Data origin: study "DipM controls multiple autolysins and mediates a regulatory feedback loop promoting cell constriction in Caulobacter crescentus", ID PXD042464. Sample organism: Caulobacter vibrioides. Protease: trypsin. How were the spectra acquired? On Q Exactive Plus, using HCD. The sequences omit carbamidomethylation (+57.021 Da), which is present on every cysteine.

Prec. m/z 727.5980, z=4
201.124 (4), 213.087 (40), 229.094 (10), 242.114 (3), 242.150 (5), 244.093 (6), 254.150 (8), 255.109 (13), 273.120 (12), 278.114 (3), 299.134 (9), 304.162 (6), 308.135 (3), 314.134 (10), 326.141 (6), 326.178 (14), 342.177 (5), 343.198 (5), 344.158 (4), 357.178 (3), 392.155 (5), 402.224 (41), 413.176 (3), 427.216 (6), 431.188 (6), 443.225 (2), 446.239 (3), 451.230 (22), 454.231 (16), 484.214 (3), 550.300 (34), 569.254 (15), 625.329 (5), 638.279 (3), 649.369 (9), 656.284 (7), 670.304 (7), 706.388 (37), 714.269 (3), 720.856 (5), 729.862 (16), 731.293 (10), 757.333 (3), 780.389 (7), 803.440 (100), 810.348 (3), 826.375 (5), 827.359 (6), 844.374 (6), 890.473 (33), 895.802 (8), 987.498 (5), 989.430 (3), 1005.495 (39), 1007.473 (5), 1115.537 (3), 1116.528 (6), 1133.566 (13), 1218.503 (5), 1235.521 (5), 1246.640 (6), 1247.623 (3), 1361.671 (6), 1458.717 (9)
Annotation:
| m/z | ion |
|---|---|
| 304.162 | y2 |
| 451.230 | y3 |
| 550.300 | y4 |
| 649.369 | y5 |
| 706.388 | y6 |
| 803.440 | y7 |
| 402.224 | y7(2+) |
| 890.473 | y8 |
| 1005.495 | y9 |
| 1133.566 | y10 |
| 1246.640 | y11 |
| 1361.671 | y12 |
| 1458.717 | y13 |
| 729.862 | y13(2+) |
| 780.389 | y14(2+) |
| 273.120 | b3 |
| 344.158 | b4 |
| 431.188 | b5 |
| 731.293 | b8 |
| 844.374 | b9 |
| 1235.521 | b12 |
| 987.498 | y9-18 |
| 1115.537 | y10-18 |
| 1116.528 | y10-17 |
| 720.856 | y13-18(2+) |
| 255.109 | b3-18 |
| 326.141 | b4-18 |
| 413.176 | b5-18 |
| 484.214 | b6-18 |
| 714.269 | b8-17 |
| 826.375 | b9-18 |
| 827.359 | b9-17 |
| 989.430 | b10-18 |
| 1218.503 | b12-17 |
| 213.087 | internal-PD |
| 229.094 | internal-NN |
| 242.114 | internal-SPG |
| 242.150 | internal-LQ |
| 244.093 | internal-QD |
| 254.150 | internal-PGV |
| 278.114 | internal-YN |
| 314.134 | internal-TPD |
| 342.177 | internal-NNL |
| 357.178 | internal-DLQ |
| 392.155 | internal-YNN |
| 427.216 | internal-LTPD |
| 443.225 | internal-NNLT |
| 454.231 | internal-PDLQ |
| 569.254 | internal-PDLQD |
| 656.284 | internal-PDLQDS |
Shortlist:
* ANSASANDLYNNLTPDLQDSPGVVFER | 0.99
Calculated mass: 2906.3682 Da
Backbone bonds with an ion: 19 of 26
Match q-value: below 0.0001
From protein: Soluble lytic murein transglycosylase SdpA (sdpA, A0A0H3C7P1)
Taxon: Caulobacter vibrioides
Precursor neutral mass: 2906.363 Da